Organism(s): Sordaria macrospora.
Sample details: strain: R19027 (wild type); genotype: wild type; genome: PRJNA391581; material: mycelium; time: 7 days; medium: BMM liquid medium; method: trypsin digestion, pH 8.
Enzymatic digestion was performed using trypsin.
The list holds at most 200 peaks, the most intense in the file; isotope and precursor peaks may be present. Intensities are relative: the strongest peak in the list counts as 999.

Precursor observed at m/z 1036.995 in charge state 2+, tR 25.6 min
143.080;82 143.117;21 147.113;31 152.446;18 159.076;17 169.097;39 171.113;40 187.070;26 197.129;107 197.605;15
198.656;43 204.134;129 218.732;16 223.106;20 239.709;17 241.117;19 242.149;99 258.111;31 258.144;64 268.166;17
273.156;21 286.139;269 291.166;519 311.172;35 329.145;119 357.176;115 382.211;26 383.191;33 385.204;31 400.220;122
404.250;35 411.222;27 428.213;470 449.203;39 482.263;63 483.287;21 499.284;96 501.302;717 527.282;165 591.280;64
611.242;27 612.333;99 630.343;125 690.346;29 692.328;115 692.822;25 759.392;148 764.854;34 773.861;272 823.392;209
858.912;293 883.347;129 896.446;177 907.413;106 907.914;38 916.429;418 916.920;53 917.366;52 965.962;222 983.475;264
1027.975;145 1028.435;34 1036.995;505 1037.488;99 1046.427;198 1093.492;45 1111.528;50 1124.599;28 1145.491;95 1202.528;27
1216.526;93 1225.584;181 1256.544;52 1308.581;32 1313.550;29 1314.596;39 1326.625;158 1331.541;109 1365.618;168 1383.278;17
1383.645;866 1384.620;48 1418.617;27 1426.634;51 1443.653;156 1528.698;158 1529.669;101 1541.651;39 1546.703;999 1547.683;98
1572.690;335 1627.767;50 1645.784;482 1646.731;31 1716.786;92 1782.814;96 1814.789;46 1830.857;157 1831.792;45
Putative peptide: AAVN[Deamidated]AVYGTNQSHEEPISGK
How sure: confident, 99%
Alternatives: none close
Modifications: deamidation on N4 | Explained intensity: 82% | Cleavages seen: 18 of 19 | Species: Sordaria macrospora | Precursor neutral mass: 2071.975 Da
Fragment annotation:
143.080,b2
143.117,int AV-CO
147.113,y1
159.076,int GT
171.113,int AV
187.070,int N[Deamidated]A
204.134,y2
242.149,b3
258.144,int ISG
273.156,y3-H2O
286.139,int AVN[Deamidated]
291.166,y3
357.176,b4
385.204,int VN[Deamidated]AV
400.220,a5
404.250,y4
428.213,b5
449.203,int N[Deamidated]AVY
483.287,y5-H2O
499.284,a6
501.302,y5
527.282,b6
612.333,y6-H2O
630.343,y6
690.346,b7
692.328,y13++
759.392,y7
764.854,y14-H2O++
773.861,y14++
823.392,y15++
858.912,y16++
896.446,y8
907.413,y17-H2O++
907.914,y17-H2O++ isotope
916.429,y17++
965.962,y18++
983.475,y9
1027.975,prec-H2O++
1036.995,prec++
1037.488,prec++ isotope
1111.528,y10
1225.584,y11
1314.596,b13
1326.625,y12
1365.618,y13-H2O
1383.645,y13
1426.634,b14-NH3
1443.653,b14
1528.698,y14-H2O
1529.669,y14-NH3
1546.703,y14
1572.690,b15
1627.767,y15-H2O
1645.784,y15
1782.814,b17
1814.789,y17-NH3